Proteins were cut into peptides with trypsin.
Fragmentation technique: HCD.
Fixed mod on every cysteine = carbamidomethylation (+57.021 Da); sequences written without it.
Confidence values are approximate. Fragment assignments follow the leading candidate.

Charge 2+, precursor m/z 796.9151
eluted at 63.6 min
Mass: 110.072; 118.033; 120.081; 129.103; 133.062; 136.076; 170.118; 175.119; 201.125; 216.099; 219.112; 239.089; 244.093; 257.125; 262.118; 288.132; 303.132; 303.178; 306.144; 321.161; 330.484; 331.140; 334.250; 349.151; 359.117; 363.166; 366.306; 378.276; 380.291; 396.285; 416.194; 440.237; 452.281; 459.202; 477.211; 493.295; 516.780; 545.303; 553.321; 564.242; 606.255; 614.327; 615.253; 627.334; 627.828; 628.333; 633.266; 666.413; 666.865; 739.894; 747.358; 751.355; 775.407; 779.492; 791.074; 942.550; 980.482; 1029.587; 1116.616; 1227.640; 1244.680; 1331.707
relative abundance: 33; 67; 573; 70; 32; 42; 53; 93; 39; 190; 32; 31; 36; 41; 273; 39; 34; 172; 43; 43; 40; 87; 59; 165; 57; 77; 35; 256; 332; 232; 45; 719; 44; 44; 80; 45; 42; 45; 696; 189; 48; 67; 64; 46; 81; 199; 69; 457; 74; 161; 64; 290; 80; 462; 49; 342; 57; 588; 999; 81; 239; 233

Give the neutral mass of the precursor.
The neutral mass is 1591.816 Da, from (m/z − 1.00728) × 2.

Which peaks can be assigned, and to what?
y1 +R 175.119, y2 +Q 303.178, y3 +H 440.237, y4 +I 553.321, y5 +I 666.413, y6 +L 779.492, y7 +Y 942.550, y8 +S 1029.587, y9 +S 1116.616, y10 +Q 1244.680, y11 +S 1331.707, y12(2+) +F 739.894, b2 +(carb)-AF 262.118, b3 +S 349.151, b4 +Q 477.211, b5 +S 564.242, y10-NH3 1227.640, y10-NH3(2+) 614.327, b3-H2O 331.140, b4-H2O 459.202, b6-H2O 633.266, a3 321.161, int(SQ) 216.099, int(SQS) 303.132, int(FSQ) 363.166, imm(H) 110.072, imm(F) 120.081, imm(Y) 136.076

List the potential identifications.
(carb)-AFSQSSYLIIHQR
Assignment confidence: almost certain

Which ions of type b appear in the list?
b2, b3, b4 and b5.

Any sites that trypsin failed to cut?
Zero.